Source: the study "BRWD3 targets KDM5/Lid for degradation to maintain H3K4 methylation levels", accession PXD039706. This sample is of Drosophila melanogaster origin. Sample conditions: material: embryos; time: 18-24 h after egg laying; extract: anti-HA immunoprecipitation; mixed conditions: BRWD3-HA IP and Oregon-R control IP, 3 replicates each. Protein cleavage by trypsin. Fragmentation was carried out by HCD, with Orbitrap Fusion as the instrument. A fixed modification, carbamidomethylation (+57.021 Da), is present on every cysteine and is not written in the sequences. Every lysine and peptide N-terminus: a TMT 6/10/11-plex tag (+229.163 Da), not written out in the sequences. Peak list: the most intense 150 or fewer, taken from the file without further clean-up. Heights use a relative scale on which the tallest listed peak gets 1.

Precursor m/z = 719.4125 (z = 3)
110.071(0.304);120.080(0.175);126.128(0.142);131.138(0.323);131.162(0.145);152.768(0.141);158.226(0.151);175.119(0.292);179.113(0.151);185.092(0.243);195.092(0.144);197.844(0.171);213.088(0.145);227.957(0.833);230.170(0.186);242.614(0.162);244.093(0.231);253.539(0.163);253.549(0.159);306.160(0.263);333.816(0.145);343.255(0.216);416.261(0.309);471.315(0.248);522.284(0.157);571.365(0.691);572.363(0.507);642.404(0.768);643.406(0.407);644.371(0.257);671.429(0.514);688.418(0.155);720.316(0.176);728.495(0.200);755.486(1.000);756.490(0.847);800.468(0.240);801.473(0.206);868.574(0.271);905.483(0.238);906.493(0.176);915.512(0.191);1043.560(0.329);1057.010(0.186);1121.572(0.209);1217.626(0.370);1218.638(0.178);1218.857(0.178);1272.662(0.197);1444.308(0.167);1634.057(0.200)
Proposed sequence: LLDALIAPSQNFIDLQR
Match probability: 0.99
Molecular formula: C95[13C]4H163N24[15N]O28; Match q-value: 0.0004; Protein: Nuclear pore protein (Nup93-2, Q9VFE7); Protein positions: 138-154; Taxon: Drosophila melanogaster; Precursor neutral mass: 2155.216 Da; Stretches of unproven order: L2-D3, P8-Q10, N11-F12, I13-D14, L15-Q16
Annotation: 120.080 -> imm(F), 126.128 -> reporter ion, 131.138 -> reporter ion, 175.119 -> y1, 185.092 -> internal PS, 230.170 -> intact tag, 343.255 -> b1, 416.261 -> y3, 571.365 -> b3, 572.363 -> b3 isotope, 642.404 -> b4, 643.406 -> b4 isotope, 644.371 -> y5, 755.486 -> b5, 756.490 -> b5 isotope, 868.574 -> b6, 905.483 -> y7, 906.493 -> y7 isotope, 1217.626 -> y10, 1218.638 -> y10 isotope